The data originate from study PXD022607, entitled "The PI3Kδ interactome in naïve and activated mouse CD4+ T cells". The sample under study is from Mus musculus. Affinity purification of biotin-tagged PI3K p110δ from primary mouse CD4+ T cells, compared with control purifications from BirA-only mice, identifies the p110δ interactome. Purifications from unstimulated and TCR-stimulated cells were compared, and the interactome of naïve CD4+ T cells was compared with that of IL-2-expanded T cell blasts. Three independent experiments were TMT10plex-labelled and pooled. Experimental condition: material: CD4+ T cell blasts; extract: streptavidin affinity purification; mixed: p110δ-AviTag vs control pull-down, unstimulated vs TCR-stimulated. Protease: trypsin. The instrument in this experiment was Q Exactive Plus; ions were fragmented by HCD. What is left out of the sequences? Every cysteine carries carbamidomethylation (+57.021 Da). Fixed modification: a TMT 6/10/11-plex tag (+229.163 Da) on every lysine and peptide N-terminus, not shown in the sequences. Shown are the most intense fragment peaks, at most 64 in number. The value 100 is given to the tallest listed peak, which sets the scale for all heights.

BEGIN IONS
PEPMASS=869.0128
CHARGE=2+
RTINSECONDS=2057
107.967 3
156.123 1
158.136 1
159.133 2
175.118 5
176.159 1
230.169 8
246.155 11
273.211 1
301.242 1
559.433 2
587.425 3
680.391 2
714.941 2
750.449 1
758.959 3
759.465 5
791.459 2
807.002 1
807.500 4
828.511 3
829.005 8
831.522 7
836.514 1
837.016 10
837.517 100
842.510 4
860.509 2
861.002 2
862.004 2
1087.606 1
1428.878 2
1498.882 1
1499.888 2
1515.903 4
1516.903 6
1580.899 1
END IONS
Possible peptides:
1. KM(ox)GDKVEAR 90%
Precursor error: -6.5 ppm | Intensity explained: 24% | Bonds covered: 4 of 8 | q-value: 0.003
Identified fragments: 175.12 -> y1, 246.16 -> y2, 831.52 -> y5, 587.43 -> b1, 842.51 -> b4-CH4SO, 559.43 -> a1, 837.02 -> parent-CH4SO(2+), 860.51 -> parent-NH3(2+), 230.17 -> cleaved tag